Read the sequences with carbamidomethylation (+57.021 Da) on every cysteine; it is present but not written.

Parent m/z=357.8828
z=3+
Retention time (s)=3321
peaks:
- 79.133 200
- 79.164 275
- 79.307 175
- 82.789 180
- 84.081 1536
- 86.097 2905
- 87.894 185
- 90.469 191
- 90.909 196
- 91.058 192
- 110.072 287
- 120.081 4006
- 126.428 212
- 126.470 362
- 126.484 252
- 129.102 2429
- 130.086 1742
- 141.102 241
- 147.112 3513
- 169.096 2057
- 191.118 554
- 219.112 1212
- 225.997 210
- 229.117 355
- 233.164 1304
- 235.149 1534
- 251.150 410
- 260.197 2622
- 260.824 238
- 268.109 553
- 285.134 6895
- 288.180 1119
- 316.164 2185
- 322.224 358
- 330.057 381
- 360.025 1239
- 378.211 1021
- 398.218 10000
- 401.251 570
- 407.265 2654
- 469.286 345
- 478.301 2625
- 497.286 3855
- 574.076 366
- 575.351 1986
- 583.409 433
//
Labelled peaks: y_1 = 147.112, y_2 = 260.197, y_3 = 407.265, y_4 = 478.301, y_5 = 575.351, y_5^2 = 288.180, b_2 = 285.134, b_3 = 398.218, b_4 = 497.286, y_1-H2O = 129.102, y_1-NH3 = 130.086, PA-CO internal = 141.102, PA internal = 169.096, AF-CO internal = 191.118, AF internal = 219.112, HL internal = 251.150, PAF internal = 316.164, imm K-NH3 = 84.081, imm L/I = 86.097, imm H = 110.072, imm F = 120.081
Candidate: FHLVPAFLK
Estimated confidence: high, 99%
Mods: none
Elemental formula: C55H82N12O10
Share of listed intensity explained: 83%
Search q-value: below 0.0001
Organism: Sordaria macrospora
Order taken from the database: F1-H2

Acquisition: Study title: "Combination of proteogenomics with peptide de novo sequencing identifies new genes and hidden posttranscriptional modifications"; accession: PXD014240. The biological material was derived from Sordaria macrospora. Experimental condition: strain: R19027 (wild type); genotype: wild type; genome: PRJNA391581; material: mycelium; time: 7 days; medium: BMM liquid medium; method: trypsin digestion, pH 8. enzyme=trypsin.